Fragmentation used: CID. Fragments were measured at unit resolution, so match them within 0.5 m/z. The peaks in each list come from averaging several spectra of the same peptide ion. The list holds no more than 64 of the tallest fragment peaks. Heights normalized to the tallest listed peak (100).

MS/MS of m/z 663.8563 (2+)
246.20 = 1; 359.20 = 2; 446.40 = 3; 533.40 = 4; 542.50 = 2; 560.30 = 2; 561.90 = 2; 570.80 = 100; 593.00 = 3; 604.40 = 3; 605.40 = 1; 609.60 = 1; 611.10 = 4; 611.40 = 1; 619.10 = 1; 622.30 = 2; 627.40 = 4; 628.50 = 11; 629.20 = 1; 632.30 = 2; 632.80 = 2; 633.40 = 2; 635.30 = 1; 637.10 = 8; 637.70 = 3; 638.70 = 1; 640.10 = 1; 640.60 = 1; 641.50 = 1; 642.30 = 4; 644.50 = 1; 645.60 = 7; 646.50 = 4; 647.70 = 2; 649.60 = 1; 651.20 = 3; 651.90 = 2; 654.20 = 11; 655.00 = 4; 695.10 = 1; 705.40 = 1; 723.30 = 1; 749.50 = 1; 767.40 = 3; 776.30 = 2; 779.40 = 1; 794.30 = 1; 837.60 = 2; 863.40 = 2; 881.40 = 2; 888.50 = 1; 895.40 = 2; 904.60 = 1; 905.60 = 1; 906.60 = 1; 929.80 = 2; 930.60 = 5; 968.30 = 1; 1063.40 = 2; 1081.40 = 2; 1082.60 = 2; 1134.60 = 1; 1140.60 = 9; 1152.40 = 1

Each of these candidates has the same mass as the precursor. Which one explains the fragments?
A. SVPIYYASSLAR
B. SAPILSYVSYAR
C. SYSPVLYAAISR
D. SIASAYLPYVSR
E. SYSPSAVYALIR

Result: A, SVPIYYASSLAR. The counts of b and y ions that match are 16 for A, 3 for B, 4 for C, 4 for D and 4 for E.

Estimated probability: 0.99
Matched peaks: y4 = 446.40, y5 = 533.40, b5-H2O = 542.50, y10-H2O++ = 561.90, y10++ = 570.80, y6 = 604.40, y6 13C = 605.40, y7 = 767.40, b7-H2O = 776.30, y8 = 930.60, y10 = 1140.60